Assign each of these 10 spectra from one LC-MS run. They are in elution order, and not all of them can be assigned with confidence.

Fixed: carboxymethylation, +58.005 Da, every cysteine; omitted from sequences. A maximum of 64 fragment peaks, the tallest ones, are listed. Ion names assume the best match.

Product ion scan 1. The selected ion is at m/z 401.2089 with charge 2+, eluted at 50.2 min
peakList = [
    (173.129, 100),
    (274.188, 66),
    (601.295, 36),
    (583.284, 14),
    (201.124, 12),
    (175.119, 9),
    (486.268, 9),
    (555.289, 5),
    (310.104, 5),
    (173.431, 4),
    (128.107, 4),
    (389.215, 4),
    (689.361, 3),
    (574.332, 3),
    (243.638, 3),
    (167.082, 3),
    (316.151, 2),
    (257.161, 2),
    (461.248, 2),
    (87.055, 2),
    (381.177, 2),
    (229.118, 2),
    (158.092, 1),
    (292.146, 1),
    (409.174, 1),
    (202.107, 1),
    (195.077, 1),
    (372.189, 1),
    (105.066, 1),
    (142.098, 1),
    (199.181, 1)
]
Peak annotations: 175.119 y1, 274.188 y2, 389.215 y3, 486.268 y4, 243.638 y4++, 601.295 y5, 201.124 b2, 316.151 b3, 158.092 y1-NH3, 257.161 y2-NH3, 372.189 y3-NH3, 583.284 y5-H2O, 292.146 y5-H2O++, 173.129 a2, 229.118 internal IS[Formyl]
Match: SIS[Formyl]PDVR 90%
Source protein: Fibronectin (Fn1, P11276)
Measured neutral mass: 800.403 Da
Residues the ladder does not order: S1-I2

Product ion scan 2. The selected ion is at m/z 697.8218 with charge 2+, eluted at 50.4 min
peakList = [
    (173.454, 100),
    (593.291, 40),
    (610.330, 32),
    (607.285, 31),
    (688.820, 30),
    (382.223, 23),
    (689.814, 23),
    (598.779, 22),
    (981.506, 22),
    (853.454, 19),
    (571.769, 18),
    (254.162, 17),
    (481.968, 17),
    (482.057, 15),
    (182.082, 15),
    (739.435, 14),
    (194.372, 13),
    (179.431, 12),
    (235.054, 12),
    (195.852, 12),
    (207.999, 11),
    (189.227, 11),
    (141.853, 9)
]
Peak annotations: 182.082 y1, 254.162 b2, 382.223 b3, 610.330 b5, 853.454 b7, 981.506 b8, 571.769 b9++, 607.285 b10++, 598.779 b10-NH3++, 688.820 precursor-H2O++
Match: RPQLDKDQCAY 99%
Measured neutral mass: 1393.629 Da
Termini: one end was not made by the enzyme
Residues the ladder does not order: R1-P2, L4-D5, K6-D7

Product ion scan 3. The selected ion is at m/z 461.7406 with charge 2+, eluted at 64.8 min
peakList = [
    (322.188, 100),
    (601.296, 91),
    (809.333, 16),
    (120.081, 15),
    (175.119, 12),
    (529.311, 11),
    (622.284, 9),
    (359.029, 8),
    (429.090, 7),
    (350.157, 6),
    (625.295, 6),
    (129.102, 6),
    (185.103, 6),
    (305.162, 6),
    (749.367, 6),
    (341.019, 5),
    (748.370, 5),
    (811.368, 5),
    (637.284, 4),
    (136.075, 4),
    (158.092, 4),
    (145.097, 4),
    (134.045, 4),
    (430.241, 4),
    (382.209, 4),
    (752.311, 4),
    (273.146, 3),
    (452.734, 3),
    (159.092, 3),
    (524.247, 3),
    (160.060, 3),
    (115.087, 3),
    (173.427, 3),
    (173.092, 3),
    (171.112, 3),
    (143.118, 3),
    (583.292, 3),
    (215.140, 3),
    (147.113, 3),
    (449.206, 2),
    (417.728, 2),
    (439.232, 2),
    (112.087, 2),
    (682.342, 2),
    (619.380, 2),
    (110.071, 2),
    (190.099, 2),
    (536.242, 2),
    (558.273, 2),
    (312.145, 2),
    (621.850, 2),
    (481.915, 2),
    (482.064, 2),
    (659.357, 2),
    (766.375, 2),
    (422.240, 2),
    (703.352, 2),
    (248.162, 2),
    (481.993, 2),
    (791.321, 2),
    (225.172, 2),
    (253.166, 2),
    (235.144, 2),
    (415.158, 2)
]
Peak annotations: 175.119 y1, 322.188 y2, 524.247 y4, 625.295 y5, 185.103 b1, 601.296 b5, 748.370 b6, 158.092 y1-NH3, 305.162 y2-NH3, 382.209 b3-NH3, 452.734 precursor-H2O++, 215.140 internal IT, 112.087 immonium R-NH3, 120.081 immonium F
Match: [Formyl]-RITSDFR 75%; else RIT[Formyl]SDFR 5%
The site of the modification is ambiguous.
Measured neutral mass: 921.467 Da

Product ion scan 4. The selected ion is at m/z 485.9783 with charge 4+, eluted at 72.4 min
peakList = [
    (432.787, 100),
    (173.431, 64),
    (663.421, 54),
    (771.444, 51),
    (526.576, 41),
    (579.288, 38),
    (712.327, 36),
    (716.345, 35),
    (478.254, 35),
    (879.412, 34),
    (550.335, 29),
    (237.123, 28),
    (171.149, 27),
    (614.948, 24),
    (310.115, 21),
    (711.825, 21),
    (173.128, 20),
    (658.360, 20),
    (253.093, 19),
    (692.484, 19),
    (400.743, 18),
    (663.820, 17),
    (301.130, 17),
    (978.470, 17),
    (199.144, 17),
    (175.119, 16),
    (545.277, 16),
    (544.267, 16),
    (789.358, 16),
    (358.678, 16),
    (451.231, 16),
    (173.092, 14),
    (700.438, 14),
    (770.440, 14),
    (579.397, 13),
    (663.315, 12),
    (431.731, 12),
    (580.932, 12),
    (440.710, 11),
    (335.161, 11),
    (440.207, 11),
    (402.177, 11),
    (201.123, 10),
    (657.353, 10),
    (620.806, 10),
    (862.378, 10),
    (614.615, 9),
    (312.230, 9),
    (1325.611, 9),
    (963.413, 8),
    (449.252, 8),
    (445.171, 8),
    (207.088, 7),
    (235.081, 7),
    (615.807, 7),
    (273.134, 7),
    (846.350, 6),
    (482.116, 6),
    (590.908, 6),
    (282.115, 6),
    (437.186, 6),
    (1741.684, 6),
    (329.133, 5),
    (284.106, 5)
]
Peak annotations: 175.119 y1, 451.231 y3, 579.288 y4, 716.345 y5, 358.678 y5++, 879.412 y6, 440.207 y6++, 978.470 y7, 1325.611 y10, 663.315 y10++, 789.358 y12++, 526.576 y12+++, 580.932 y13+++, 614.615 y14+++, 201.123 b2, 963.413 b8, 862.378 y6-NH3, 711.825 y11-H2O++, 712.327 y11-NH3++, 173.128 a2, 402.177 internal TYH, 440.710 y6++ iso1, 663.820 y10++ iso1
Match: VTYHS[Formyl]PSYVYHQFER 80%
Measured neutral mass: 1939.884 Da

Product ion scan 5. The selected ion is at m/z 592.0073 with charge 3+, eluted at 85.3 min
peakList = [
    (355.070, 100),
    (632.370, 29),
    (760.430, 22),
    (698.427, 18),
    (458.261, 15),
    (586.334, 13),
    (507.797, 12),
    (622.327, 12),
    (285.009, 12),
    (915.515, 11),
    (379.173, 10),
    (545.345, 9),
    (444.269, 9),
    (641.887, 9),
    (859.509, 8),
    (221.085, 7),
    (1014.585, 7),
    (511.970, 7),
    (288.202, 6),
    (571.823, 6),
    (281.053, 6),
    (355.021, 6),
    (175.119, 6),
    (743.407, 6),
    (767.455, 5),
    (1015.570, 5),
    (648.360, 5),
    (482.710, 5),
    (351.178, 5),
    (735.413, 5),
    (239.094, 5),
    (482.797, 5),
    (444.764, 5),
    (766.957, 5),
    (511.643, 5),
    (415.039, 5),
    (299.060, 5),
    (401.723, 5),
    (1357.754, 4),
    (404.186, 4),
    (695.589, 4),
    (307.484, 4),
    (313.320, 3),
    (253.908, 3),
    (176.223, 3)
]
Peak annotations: 175.119 y1, 288.202 y2, 545.345 y5, 632.370 y6, 760.430 y7, 859.509 y8, 641.887 y12++, 698.427 y13++, 766.957 y14++, 511.643 y14+++, 379.173 b4, 648.360 b6, 401.723 b8++, 915.515 b9, 458.261 b9++, 1014.585 b10, 507.797 b10++, 571.823 b11++, 743.407 y7-NH3, 351.178 a4, 586.334 precursor-NH3+++, 767.455 y14++ iso1
Match: [Formyl]-VGGHLRPGIVQSGSIIR 85%
Source protein: Basement membrane-specific heparan sulfate proteoglycan core protein (Hspg2, E9PZ16)
Measured neutral mass: 1773.000 Da
Residues the ladder does not order: V1-G3, P7-G8, G13-I15

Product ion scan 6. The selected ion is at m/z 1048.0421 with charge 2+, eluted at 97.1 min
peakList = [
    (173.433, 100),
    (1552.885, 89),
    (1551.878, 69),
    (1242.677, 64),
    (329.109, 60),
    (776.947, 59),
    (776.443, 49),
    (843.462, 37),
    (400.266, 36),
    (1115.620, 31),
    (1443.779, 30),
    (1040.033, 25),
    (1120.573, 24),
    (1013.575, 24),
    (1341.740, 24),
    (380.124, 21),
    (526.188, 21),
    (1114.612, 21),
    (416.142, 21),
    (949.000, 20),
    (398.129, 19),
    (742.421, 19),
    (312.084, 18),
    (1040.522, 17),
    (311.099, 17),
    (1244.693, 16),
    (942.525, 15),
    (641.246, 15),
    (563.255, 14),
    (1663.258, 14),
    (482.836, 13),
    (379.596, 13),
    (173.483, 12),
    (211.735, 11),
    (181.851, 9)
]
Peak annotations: 400.266 y3, 742.421 y6, 843.462 y7, 942.525 y8, 1013.575 y9, 1114.612 y10, 1242.677 y11, 1341.740 y12, 1551.878 y14, 776.443 y14++, 329.109 b3, 416.142 b4, 641.246 b6, 311.099 b3-H2O, 312.084 b3-NH3, 398.129 b4-H2O, 526.188 b5-H2O, 776.947 y14++ iso1, 1552.885 y14 iso1
Match: [Formyl]-NGESQPLVQTAVTNIDRPK 85%
Measured neutral mass: 2094.070 Da
Residues the ladder does not order: N1-E3, N14-D16, R17-K19

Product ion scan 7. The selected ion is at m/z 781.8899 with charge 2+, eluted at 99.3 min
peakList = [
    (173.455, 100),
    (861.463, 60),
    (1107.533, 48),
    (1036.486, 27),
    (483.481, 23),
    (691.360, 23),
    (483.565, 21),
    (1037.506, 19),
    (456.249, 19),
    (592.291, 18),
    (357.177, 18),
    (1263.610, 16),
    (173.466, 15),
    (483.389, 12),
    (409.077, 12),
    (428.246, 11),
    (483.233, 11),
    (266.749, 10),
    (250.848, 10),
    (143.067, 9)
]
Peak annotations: -
Match: none found
Measured neutral mass: 1561.765 Da

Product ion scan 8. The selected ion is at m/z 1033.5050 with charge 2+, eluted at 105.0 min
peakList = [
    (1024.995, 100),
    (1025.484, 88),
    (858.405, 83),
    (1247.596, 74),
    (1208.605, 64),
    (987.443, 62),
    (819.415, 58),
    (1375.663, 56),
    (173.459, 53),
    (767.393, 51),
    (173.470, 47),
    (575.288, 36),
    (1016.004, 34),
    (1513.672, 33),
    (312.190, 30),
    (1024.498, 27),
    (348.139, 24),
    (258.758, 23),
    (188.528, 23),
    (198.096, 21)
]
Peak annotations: -
Match: unknown
Measured neutral mass: 2064.995 Da

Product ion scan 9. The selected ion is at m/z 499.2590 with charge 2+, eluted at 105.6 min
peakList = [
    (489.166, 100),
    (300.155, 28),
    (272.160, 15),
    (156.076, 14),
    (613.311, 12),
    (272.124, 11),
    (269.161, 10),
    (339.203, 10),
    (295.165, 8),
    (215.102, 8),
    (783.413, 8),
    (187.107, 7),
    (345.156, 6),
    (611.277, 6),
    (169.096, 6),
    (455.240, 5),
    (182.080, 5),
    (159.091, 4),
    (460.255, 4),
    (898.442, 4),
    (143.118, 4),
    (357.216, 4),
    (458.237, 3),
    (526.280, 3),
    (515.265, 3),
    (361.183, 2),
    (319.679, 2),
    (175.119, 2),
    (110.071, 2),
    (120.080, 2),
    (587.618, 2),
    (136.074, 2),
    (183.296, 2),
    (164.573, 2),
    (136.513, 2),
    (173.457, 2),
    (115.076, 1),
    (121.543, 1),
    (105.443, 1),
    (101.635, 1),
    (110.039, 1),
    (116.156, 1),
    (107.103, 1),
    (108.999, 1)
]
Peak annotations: 156.076 y1, 269.161 y2, 455.240 y3, 526.280 y4, 613.311 y5, 783.413 y7, 898.442 y8, 215.102 b2, 272.124 b3, 187.107 a2, 272.160 internal ISA, 345.156 internal SAW, 458.237 internal ISAW, 110.071 immonium H, 159.091 immonium W
Match: VDGISAWIH 99%
Measured neutral mass: 996.503 Da
Termini: one end was not made by the enzyme
Residues the ladder does not order: none

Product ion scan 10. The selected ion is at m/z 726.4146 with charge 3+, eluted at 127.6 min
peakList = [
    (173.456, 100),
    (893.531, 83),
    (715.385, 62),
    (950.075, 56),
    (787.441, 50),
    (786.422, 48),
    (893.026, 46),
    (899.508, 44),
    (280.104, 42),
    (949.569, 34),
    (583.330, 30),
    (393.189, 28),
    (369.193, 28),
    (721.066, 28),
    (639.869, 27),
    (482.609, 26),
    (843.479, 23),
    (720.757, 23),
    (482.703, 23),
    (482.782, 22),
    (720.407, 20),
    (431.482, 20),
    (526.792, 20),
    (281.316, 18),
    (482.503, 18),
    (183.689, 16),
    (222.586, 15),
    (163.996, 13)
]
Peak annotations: 715.385 y7, 786.422 y8, 899.508 y9, 893.026 y16++, 949.569 y17++, 280.104 b2, 393.189 b3, 526.792 b8++, 583.330 b9++, 639.869 b10++, 720.407 precursor-H2O+++, 893.531 y16++ iso1, 950.075 y17++ iso1
Match: [Formyl]-NHLVLYRQLLLAGLQNAGR 35%
Measured neutral mass: 2176.222 Da

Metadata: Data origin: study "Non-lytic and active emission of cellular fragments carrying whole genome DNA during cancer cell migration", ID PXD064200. The biological source of the sample is Mus musculus. The study characterises large non-lytic cellular fragments, termed motile vesicles (MoVes), released by migrating cancer cells, and asks whether they carry genomic DNA and distinct proteins. Vesicle proteins isolated from the conditioned medium of mouse 4T1 breast cancer cells were profiled by LC-MS/MS. Only one run is deposited here, so no comparisons are supported. Cleavage enzyme: trypsin. These spectra were measured on Orbitrap Fusion.